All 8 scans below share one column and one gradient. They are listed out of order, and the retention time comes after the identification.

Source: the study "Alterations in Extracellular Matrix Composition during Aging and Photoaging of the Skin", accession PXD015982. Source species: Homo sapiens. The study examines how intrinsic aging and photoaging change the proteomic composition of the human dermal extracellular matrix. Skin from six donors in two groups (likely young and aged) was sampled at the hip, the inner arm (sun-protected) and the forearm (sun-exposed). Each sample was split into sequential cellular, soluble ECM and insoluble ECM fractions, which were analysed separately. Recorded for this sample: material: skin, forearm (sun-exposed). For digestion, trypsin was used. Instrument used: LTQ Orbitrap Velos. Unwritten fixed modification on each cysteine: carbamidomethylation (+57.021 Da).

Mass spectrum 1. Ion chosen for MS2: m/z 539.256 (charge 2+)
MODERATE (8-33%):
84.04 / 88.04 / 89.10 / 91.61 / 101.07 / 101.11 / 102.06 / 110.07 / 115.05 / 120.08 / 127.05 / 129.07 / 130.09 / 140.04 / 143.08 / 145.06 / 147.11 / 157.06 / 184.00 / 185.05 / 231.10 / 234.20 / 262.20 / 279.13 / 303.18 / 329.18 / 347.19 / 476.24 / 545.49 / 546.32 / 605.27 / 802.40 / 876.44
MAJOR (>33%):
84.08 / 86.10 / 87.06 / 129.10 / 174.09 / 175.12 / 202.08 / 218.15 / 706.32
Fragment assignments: 84.08 is imm K-17, 86.10 is imm L/I, 202.08 is b_2, 218.15 is y_2, 87.06 is a_1, 174.09 is a_2, 129.10 is y_1-18, 706.32 is y_6, 147.11 is y_1, 102.06 is imm E, 130.09 is y_1-17, 84.04 is imm E-18, 231.10 is internal TE, 347.19 is y_3, 476.24 is y_4, 605.27 is y_5, 876.44 is y_8, 329.18 is y_3-18, 145.06 is internal SG, 185.05 is b_2-17, 127.05 is internal SG-18, 101.11 is imm K
Rank 1: NSGLTEEEAK (secure)
Retention time: 16.5 min

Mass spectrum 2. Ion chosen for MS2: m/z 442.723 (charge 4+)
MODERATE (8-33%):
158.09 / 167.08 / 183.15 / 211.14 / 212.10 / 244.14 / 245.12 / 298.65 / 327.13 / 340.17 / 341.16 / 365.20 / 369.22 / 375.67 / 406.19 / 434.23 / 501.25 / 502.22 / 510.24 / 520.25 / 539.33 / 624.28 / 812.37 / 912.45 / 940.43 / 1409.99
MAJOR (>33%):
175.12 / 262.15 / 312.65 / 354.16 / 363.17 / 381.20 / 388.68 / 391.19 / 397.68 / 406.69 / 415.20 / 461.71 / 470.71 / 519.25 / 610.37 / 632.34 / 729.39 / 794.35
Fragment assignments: 519.25 is y_4, 262.15 is y_2, 729.39 is y_6, 175.12 is y_1, 312.65 is b_5^2, 354.16 is b_6-18^2, 397.68 is b_7-18^2, 391.19 is y_3, 461.71 is b_8-18^2, 470.71 is b_8^2, 632.34 is y_5, 794.35 is b_7-18, 406.69 is b_7^2, 381.20 is b_3, 363.17 is b_6^2, 510.24 is b_4, 502.22 is y_4-17, 158.09 is y_1-17, 812.37 is b_7, 940.43 is b_8, 624.28 is b_5, 520.25 is b_9^2, 183.15 is internal PL-28, 244.14 is b_2, 501.25 is y_4-18, 245.12 is y_2-17, 365.20 is y_6^2, 211.14 is internal PL
Rank 1: SRHENTSQVPLQESR (secure)
Retention time: 19.6 min

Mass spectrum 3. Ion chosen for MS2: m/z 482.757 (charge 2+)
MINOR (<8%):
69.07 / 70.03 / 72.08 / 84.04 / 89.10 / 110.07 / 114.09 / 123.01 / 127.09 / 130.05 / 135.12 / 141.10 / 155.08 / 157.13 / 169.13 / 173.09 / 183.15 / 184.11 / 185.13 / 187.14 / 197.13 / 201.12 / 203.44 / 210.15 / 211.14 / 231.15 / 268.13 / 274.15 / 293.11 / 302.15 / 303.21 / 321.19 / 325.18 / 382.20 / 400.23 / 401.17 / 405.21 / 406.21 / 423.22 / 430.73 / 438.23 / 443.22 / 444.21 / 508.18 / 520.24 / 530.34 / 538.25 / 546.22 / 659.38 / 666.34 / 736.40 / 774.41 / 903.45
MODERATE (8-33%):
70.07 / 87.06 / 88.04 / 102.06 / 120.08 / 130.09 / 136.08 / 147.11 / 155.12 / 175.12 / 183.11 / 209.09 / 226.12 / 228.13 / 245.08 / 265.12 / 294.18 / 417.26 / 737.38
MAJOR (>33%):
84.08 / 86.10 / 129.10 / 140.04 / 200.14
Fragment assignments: 86.10 is imm L/I, 129.10 is y_1-18, 200.14 is a_2, 84.08 is imm K-17, 147.11 is y_1, 294.18 is y_2, 88.04 is imm D, 737.38 is y_6, 87.06 is a_1, 120.08 is imm F, 228.13 is b_2, 102.06 is imm E, 130.09 is y_1-17, 84.04 is imm E-18, 538.25 is y_4, 405.21 is y_3-18, 666.34 is y_5, 444.21 is internal AKDE, 423.22 is y_3, 520.24 is y_4-18
Rank 1: NIAKDEFK (secure)
Retention time: 20.3 min

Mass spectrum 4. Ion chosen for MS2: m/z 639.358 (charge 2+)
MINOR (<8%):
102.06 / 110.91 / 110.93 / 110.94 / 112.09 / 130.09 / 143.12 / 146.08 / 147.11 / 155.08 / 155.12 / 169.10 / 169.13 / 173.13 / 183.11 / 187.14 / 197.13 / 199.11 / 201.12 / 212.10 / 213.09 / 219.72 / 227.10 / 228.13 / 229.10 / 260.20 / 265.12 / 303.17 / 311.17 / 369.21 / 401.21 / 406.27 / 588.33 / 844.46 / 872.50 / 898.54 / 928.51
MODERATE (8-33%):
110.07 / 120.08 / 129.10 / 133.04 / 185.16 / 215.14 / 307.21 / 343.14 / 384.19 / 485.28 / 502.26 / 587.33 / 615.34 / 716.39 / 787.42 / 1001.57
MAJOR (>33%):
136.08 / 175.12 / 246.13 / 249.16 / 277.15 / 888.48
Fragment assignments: 136.08 is imm Y, 249.16 is a_2, 277.15 is b_2, 175.12 is y_1, 888.48 is y_8, 716.39 is y_6, 1001.57 is y_9, 787.42 is y_7, 502.26 is y_4, 384.19 is y_3-17, 615.34 is y_5, 215.14 is internal IT, 401.21 is y_3, 197.13 is internal IT-18, 112.09 is imm R-17, 102.06 is imm E, 187.14 is internal IT-28, 199.11 is internal TP
Rank 1: YLITATLTPER (secure)
Retention time: 49.0 min

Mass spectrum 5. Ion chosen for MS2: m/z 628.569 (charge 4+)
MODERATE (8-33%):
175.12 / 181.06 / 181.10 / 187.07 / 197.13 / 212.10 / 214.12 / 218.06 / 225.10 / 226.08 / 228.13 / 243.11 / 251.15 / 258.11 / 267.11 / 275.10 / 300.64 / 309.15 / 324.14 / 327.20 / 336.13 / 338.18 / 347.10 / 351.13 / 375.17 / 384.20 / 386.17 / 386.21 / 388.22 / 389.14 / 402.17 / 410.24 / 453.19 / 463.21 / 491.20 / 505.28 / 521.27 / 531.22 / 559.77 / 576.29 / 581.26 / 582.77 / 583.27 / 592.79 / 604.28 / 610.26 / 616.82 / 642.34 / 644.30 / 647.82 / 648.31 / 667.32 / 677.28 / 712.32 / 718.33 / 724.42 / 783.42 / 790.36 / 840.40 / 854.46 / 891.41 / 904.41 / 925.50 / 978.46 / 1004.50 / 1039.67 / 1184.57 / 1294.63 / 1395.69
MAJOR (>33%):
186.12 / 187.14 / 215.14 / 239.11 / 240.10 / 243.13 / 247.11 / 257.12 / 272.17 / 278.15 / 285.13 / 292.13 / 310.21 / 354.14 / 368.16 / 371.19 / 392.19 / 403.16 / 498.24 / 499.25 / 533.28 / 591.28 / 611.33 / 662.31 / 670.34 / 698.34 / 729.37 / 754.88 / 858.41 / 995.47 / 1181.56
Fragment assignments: 215.14 is a_2, 995.47 is y_8, 498.24 is y_8^2, 858.41 is y_7, 392.19 is y_3, 243.13 is b_2, 499.25 is b_4, 371.19 is b_3, 729.37 is y_6, 591.28 is y_9^2, 278.15 is y_2, 662.31 is b_5, 1181.56 is y_9, 698.34 is y_11^2, 354.14 is internal HES, 754.88 is y_12^2, 505.28 is y_4, 375.17 is y_3-17, 642.34 is y_5, 647.82 is y_10^2, 904.41 is b_7, 583.27 is y_9-17^2 13C, 336.13 is internal HES-18, 338.18 is internal SHI, 491.20 is internal HESH, 790.36 is b_6, 582.77 is y_9-17^2, 644.30 is b_5-18, 1294.63 is y_10, 453.19 is internal WHE, 840.40 is y_7-18, 1395.69 is y_11, 327.20 is internal NVL
Rank 1: IEQQYQNVLTLWHESHINMK (secure)
Apparently also in the isolation window: FHVNLLCGEEQGSDAALHFNPR, 4+, precursor 628.55. Ions: 175.12 is y_1, 272.17 is y_2, 285.13 is b_2, 384.20 is b_3, 386.21 is y_3, 533.28 is y_4, 611.33 is b_5, 670.34 is y_5, 783.42 is y_6, 854.46 is y_7, 925.50 is y_8, 1184.57 is y_11
Retention time: 57.0 min

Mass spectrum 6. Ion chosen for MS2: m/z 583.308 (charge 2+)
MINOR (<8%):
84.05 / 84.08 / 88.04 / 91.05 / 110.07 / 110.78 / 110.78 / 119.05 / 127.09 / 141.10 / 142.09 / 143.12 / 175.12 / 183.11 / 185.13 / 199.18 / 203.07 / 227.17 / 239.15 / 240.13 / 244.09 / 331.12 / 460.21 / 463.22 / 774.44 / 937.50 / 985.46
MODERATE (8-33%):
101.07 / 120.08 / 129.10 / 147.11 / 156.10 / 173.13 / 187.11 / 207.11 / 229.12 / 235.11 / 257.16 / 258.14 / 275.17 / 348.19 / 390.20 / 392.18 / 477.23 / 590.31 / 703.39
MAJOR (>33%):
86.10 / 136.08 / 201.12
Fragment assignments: 201.12 is a_2, 136.08 is imm Y, 86.10 is imm L/I, 258.14 is y_2-17, 229.12 is b_2, 477.23 is y_4, 235.11 is internal YA, 275.17 is y_2, 129.10 is y_1-18, 207.11 is internal YA-28, 703.39 is y_6, 257.16 is y_2-18, 101.07 is imm Q, 590.31 is y_5, 392.18 is b_3, 348.19 is internal IYA, 390.20 is y_3, 147.11 is y_1, 84.05 is imm Q-17, 185.13 is internal AL, 199.18 is internal LI-28, 937.50 is y_8, 774.44 is y_7, 84.08 is imm K-17, 88.04 is a_1, 331.12 is internal SDQ, 463.22 is b_4, 227.17 is internal LI, 244.09 is internal DQ, 203.07 is internal SD
Rank 1: DIYALISDQK (secure)
Retention time: 52.5 min

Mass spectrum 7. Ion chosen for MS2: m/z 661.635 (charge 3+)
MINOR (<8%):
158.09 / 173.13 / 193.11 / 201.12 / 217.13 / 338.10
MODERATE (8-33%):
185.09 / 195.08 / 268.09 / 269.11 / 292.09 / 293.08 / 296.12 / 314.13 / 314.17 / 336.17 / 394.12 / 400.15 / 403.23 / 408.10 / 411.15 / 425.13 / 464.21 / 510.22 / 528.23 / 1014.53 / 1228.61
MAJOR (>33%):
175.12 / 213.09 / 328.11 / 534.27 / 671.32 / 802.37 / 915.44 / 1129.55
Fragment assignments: 802.37 is y_6, 175.12 is y_1, 671.32 is y_5, 534.27 is y_4, 213.09 is internal PD, 915.44 is y_7, 1129.55 is y_9, 328.11 is internal PDD, 528.23 is internal PDTVD, 1014.53 is y_8, 195.08 is b_2-17, 314.13 is internal PDT, 185.09 is internal PD-28, 296.12 is internal PDT-18, 269.11 is internal MH, 1228.61 is y_10, 400.15 is internal MHM, 403.23 is y_3, 336.17 is y_5^2, 314.17 is internal VDV, 425.13 is b_4-17, 201.12 is internal TV, 173.13 is internal TV-28, 158.09 is y_1-17
Rank 1: NPDDPDTVDVIMHMLDR (secure)
Retention time: 70.2 min

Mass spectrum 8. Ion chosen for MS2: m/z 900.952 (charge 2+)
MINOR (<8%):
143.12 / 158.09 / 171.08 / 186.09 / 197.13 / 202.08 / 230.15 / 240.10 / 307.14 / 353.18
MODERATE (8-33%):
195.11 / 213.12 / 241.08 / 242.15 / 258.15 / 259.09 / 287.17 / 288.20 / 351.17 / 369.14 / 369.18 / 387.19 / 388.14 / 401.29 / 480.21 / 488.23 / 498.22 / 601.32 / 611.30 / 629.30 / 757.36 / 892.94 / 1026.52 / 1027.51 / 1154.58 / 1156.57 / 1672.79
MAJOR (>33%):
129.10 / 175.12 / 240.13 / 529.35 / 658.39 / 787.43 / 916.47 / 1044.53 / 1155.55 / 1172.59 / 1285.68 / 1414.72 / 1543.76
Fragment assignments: 1044.53 is y_8, 175.12 is y_1, 1172.59 is y_9, 1285.68 is y_10, 916.47 is y_7, 1543.76 is y_12, 1155.55 is y_9-17, 658.39 is y_5, 787.43 is y_6, 529.35 is y_4, 1414.72 is y_11, 240.13 is b_2-18, 1672.79 is y_13, 259.09 is internal EE, 1027.51 is y_8-17, 288.20 is y_2, 241.08 is internal EE-18, 369.18 is b_3-18, 387.19 is b_3, 388.14 is internal EEE, 498.22 is b_4-18, 401.29 is y_3, 1026.52 is y_8-18, 1154.58 is y_9-18, 757.36 is b_6, 242.15 is internal LQ, 611.30 is b_5-18, 601.32 is a_5, 258.15 is b_2, 629.30 is b_5, 230.15 is a_2, 158.09 is y_1-17
Rank 1: KEEELQQEEEQLLR (secure)
Retention time: 45.8 min